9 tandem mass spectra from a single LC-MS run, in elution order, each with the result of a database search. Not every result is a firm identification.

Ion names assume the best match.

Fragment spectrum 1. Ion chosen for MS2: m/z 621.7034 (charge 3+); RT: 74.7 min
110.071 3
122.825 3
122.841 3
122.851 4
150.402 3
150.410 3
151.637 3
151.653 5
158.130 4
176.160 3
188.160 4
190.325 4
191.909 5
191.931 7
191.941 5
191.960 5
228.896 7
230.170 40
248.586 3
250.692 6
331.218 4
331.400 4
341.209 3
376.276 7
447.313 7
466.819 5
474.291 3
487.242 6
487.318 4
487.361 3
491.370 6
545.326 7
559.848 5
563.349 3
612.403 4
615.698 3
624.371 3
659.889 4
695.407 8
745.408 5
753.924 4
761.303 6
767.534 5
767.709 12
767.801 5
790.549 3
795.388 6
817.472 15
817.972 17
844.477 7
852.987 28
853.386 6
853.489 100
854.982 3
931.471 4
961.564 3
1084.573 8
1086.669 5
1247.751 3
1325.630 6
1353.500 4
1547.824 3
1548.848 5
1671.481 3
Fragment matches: {"230.170": "tag ion", "695.407": "y10²⁺", "376.276": "y1", "545.326": "b3", "559.848": "y7²⁺", "745.408": "b5", "466.819": "y5²⁺", "659.889": "y9²⁺", "931.471": "b7", "624.371": "y8²⁺", "474.291": "b2", "790.549": "y3", "615.698": "parent-H2O³⁺"}
Leading candidate: (+229.16)-PFAAEGEAAGK(+229.16)K(+229.16) 0.90
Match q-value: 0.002 | Species: Lacticaseibacillus rhamnosus | Precursor neutral mass: 1862.088 Da

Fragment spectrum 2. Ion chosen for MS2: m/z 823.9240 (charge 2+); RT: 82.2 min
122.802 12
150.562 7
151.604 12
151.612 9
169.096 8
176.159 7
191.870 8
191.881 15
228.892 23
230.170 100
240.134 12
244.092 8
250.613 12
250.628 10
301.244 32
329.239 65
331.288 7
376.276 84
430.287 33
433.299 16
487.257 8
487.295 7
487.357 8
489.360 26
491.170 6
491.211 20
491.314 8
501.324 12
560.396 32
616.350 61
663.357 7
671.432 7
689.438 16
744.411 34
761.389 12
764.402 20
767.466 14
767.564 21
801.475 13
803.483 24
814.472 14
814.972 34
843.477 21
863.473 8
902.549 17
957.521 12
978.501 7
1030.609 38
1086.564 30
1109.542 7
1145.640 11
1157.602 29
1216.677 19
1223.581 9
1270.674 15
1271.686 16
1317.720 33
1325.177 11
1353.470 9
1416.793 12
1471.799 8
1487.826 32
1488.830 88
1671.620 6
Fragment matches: {"230.170": "tag ion", "376.276": "y1", "764.402": "y5", "433.299": "y2", "240.134": "b3", "1223.581": "y9", "863.473": "y6", "169.096": "b2", "663.357": "y4", "978.501": "y7", "1109.542": "y8"}
Leading candidate: APAALNMDVTDDGK(+229.16) 0.90
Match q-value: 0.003 | Species: Lacticaseibacillus rhamnosus | Precursor neutral mass: 1645.833 Da

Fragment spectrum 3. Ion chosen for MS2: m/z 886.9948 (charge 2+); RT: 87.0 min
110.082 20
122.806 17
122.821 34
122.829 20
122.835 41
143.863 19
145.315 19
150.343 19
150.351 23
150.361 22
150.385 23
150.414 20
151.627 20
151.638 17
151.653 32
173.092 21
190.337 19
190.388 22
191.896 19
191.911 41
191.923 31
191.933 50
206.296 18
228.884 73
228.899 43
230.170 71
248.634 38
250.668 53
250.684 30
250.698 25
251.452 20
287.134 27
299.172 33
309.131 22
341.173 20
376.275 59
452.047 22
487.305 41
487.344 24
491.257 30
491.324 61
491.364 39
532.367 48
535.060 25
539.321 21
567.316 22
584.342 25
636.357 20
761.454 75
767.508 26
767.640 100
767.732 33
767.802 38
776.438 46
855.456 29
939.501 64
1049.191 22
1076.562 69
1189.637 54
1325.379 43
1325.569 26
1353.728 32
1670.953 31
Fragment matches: {"230.170": "tag ion", "1076.562": "y7", "939.501": "y6", "376.275": "y1", "1189.637": "y8", "532.367": "y3", "776.438": "y5", "299.172": "int(ANI)", "287.134": "b3", "584.342": "b6", "567.316": "b6-NH3", "173.092": "b2"}
Leading candidate: TANIALLHYEDGVK(+229.16) 0.99
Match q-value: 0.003 | Species: Lacticaseibacillus rhamnosus | Precursor neutral mass: 1771.975 Da

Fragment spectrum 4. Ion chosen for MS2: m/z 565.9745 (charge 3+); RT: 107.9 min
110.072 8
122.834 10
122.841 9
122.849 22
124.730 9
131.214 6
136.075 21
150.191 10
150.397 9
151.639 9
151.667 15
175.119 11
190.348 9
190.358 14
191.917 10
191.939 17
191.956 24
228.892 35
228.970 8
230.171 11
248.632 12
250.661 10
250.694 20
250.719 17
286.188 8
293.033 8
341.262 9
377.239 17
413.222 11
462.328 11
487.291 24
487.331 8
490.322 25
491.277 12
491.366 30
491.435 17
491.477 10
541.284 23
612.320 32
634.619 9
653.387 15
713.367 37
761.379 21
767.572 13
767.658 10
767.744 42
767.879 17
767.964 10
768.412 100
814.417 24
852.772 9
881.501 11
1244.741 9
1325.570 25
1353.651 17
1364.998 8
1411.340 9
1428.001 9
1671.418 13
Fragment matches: {"768.412": "b4", "713.367": "y6", "612.320": "y5", "490.322": "b2", "814.417": "y7", "541.284": "y4", "136.075": "imm. Y", "377.239": "b1", "653.387": "b3", "175.119": "y1", "881.501": "b5", "230.171": "tag ion", "413.222": "y3", "462.328": "a2", "110.072": "imm. H"}
Leading candidate: (+229.16)-FLYDLTTAQTHR via the M+1 peak 0.99
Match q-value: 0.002 | Precursor neutral mass: 1694.902 Da (M+1 peak)

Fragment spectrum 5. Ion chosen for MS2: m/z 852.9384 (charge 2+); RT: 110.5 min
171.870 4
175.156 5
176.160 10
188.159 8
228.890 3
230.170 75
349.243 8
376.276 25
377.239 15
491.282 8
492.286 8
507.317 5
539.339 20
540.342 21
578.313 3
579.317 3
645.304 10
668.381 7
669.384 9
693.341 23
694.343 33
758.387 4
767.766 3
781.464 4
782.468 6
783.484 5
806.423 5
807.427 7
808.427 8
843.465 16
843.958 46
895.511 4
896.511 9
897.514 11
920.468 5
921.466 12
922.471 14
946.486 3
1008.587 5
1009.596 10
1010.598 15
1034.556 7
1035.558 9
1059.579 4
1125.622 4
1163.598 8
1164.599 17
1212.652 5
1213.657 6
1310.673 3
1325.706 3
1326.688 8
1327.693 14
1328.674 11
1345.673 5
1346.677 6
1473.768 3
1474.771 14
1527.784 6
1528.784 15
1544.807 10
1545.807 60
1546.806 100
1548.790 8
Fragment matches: {"230.170": "tag ion", "376.276": "y1", "922.471": "b6 M+1", "921.466": "b6", "645.304": "b4", "1346.677": "y9 M+1", "1345.673": "y9", "507.317": "y2", "1059.579": "y6", "758.387": "b5", "946.486": "y5"}
Leading candidate: (+229.16)-EGNDLYFEMK(+229.16) via the M+1 peak 0.75
Precursor neutral mass: 1703.862 Da (M+1 peak)

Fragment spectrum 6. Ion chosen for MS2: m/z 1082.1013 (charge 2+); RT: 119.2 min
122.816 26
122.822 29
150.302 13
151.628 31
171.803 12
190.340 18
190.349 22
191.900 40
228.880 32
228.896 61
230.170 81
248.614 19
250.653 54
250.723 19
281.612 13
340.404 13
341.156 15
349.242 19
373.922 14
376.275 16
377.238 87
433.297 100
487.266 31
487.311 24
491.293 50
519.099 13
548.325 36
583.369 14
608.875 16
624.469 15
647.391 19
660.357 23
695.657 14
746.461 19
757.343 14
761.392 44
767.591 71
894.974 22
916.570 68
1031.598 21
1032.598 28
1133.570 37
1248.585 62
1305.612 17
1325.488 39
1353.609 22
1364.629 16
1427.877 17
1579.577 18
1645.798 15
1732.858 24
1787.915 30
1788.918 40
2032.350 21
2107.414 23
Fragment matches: {"433.297": "y2", "377.238": "b1", "230.170": "tag ion", "916.570": "y7", "1788.918": "b16 M+1", "1133.570": "b9", "548.325": "y3", "1787.915": "b16", "660.357": "b4", "349.242": "a1", "746.461": "y5", "647.391": "y4", "376.275": "y1"}
Leading candidate: (+229.16)-FPGEVSATDNGIVVDGK(+229.16) 0.90
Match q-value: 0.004 | Species: Lacticaseibacillus rhamnosus | Precursor neutral mass: 2162.188 Da

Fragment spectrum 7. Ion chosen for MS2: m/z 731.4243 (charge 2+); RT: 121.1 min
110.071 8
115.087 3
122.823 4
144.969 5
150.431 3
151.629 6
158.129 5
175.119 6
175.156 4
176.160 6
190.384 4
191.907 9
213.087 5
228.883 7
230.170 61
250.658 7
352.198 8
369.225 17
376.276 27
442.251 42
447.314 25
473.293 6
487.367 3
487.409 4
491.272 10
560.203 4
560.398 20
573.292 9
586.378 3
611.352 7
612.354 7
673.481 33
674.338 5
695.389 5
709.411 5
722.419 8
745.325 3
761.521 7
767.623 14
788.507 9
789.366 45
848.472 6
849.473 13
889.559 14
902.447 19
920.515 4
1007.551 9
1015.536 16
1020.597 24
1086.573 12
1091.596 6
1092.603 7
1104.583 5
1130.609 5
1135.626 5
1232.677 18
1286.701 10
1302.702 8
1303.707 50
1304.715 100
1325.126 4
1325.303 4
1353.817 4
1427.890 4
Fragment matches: {"230.170": "tag ion", "789.366": "b5", "442.251": "b2", "673.481": "y4", "376.276": "y1", "447.314": "y2", "1020.597": "y7", "560.398": "y3", "902.447": "b6", "1015.536": "b7", "889.559": "y6", "1086.573": "b8", "573.292": "b3", "788.507": "y5", "722.419": "parent-H2O²⁺", "1135.626": "y8", "674.338": "b4"}
Leading candidate: (+229.16)-PDMTDILAK(+229.16) 0.99
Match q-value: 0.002 | Precursor neutral mass: 1460.834 Da

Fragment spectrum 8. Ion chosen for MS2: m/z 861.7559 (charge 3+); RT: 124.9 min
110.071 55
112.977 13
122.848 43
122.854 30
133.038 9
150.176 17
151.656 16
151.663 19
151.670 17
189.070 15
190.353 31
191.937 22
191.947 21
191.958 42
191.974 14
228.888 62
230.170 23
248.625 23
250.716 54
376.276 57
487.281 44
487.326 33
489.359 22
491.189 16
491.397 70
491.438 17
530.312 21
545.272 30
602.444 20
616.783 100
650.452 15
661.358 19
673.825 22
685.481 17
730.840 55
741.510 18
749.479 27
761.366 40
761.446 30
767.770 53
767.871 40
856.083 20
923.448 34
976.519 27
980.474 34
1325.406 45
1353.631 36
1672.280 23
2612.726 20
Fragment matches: {"616.783": "b9²⁺", "376.276": "y1", "110.071": "imm. H", "730.840": "b11²⁺", "923.448": "b6", "980.474": "b7", "976.519": "y6", "230.170": "tag ion", "530.312": "b3", "856.083": "parent-NH3³⁺", "661.358": "b4"}
Leading candidate: (+229.16)-NSVMFDGHDLDFEDNLEK(+229.16) 0.90
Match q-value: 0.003 | Species: Lacticaseibacillus rhamnosus | Precursor neutral mass: 2582.246 Da

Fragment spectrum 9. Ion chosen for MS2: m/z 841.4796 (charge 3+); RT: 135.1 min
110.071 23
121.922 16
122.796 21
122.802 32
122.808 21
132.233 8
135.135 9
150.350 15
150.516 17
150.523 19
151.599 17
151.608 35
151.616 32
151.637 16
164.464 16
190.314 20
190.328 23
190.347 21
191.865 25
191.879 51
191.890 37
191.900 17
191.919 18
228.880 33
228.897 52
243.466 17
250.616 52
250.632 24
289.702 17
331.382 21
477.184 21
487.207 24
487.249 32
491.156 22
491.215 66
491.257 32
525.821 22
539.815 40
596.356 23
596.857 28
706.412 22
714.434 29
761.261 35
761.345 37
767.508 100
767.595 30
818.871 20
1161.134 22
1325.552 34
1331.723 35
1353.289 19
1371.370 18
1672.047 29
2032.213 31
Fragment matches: {"539.815": "b8²⁺", "714.434": "b5", "596.857": "b9²⁺ M+1", "596.356": "b9²⁺", "110.071": "imm. H", "706.412": "y5"}
Leading candidate: (+229.16)-QTLAAHLNLPLVEDAGAMAK(+229.16) via the M+1 peak 0.50
Precursor neutral mass: 2521.417 Da (M+1 peak)

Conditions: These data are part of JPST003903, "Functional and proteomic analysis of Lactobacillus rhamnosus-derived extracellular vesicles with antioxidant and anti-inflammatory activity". The specimen is from Lacticaseibacillus rhamnosus. The study compares the proteomes of naturally secreted extracellular vesicles (EVs) and artificially generated cell-derived vesicles (CDVs) from a water kefir isolate of Lactobacillus rhamnosus. The vesicle types were also compared in antioxidant and anti-inflammatory cell assays. Six samples were TMT 6-plex labelled and pooled into one LC-MS/MS run. The proteins were cleaved with trypsin. Fragmentation type: HCD.